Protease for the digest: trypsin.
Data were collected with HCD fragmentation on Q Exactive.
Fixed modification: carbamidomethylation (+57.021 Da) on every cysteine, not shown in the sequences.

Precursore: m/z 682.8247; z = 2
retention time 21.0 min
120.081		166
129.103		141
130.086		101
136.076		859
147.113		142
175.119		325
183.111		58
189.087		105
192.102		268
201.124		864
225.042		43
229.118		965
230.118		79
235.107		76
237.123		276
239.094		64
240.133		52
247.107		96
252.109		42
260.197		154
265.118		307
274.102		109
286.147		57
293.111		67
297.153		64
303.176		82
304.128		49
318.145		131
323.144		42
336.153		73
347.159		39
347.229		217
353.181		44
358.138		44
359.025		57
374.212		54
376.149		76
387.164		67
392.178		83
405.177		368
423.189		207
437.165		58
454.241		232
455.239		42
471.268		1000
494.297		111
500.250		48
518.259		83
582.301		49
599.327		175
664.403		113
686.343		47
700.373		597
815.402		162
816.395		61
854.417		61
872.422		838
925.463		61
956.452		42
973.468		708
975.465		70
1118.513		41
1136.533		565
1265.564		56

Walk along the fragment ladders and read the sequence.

Precursor: m/z 682.8247; charge: 2+; neutral mass: 1363.635 Da.

y ladder as read from the C-terminus, with water plus a proton (19.018) as the base:
y1 175.119: +156.101 = R
y2 303.176: +128.057 = Q
y3 374.212: +71.036 = A
y4 471.268: +97.056 = P
y5 599.327: +128.059 = Q
y6 700.373: +101.046 = T
y7 815.402: +115.029 = D
y8 872.422: +57.020 = G
y9 973.468: +101.046 = T
y10 1136.533: +163.065 = Y
From the last y ion to the intact peptide (MH+): 228.11 = maybe D + L/I, or E + V, or M + P; order not shown

b ions read from the N-terminal end; the starting point is a proton (1.007):
b2 229.118: +228.111 = maybe D + L/I, or E + V, or M + P; order not shown
b3 392.178: +163.060 = Y

So far the sequence reads [228.111 Da]YTGDTQPAQR, with masses in place of the unread parts.

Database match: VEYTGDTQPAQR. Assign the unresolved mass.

- VE: calculated 228.111, observed 228.111
Peptide mass: 1363.637 Da (calculated).

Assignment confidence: high
Interpreted peaks: 471.268 -> y4+, 229.118 -> b2+, 201.124 -> a2+, 136.076 -> imm. Y, 872.422 -> y8+, 973.468 -> y9+, 700.373 -> y6+, 1136.533 -> y10+, 175.119 -> y1+, 265.118 -> int. YT, 237.123 -> int. YT-CO, 454.241 -> y4-NH3+, 599.327 -> y5+, 815.402 -> y7+, 274.102 -> int. TGD, 247.107 -> int. YT-H2O, 392.178 -> b3+, 303.176 -> y2+, 293.111 -> int. EY, 297.153 -> int. QPA, 854.417 -> y8-H2O+, 437.165 -> int. YTGD, 286.147 -> y2-NH3+, 374.212 -> y3+, 582.301 -> y5-NH3+, 1118.513 -> y10-H2O+